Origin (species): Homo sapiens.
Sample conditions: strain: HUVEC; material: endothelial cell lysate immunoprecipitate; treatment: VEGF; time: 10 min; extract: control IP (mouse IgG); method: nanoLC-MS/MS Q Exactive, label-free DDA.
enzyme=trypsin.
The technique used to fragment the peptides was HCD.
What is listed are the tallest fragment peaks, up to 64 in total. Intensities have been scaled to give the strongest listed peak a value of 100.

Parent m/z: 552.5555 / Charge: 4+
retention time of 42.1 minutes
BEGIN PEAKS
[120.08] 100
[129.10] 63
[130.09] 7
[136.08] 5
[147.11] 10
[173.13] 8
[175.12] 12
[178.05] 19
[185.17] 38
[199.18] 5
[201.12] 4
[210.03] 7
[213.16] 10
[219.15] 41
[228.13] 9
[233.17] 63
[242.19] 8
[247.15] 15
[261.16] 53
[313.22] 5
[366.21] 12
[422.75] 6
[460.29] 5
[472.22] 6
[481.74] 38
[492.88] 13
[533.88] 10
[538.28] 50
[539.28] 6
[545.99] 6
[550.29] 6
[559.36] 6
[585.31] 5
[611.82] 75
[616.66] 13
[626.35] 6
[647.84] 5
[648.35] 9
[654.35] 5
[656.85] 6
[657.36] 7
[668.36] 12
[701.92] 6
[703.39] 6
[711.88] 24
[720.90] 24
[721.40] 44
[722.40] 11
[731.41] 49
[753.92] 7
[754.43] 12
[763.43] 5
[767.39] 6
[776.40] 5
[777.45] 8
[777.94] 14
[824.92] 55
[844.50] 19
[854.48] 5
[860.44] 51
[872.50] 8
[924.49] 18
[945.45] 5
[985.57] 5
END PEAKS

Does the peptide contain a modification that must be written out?
None.

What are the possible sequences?
VFIKAPESLFLLEEMRER
Chance of being right: 99%

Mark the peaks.
120.08,imm(F)
611.82,y9++
233.17,int. FI-CO
824.92,y13++
261.16,int. FI
860.44,y14++
538.28,y8++
219.15,a2
481.74,y7++
711.88,y11++
844.50,a8
924.49,y15++
247.15,b2
616.66,y15+++
175.12,y1
668.36,y10++
242.19,int. IK
872.50,b8
173.13,int. SL-CO
550.29,y13+++
559.36,b5
767.39,y12-H2O++
703.39,y17+++
985.57,b9
313.22,int. IKA
776.40,y12++
854.48,b8-H2O
460.29,int. FIKA
945.45,y7-NH3
654.35,y16+++
201.12,int. SL

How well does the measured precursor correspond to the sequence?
+4.9 ppm, based on a calculated m/z of 552.5528.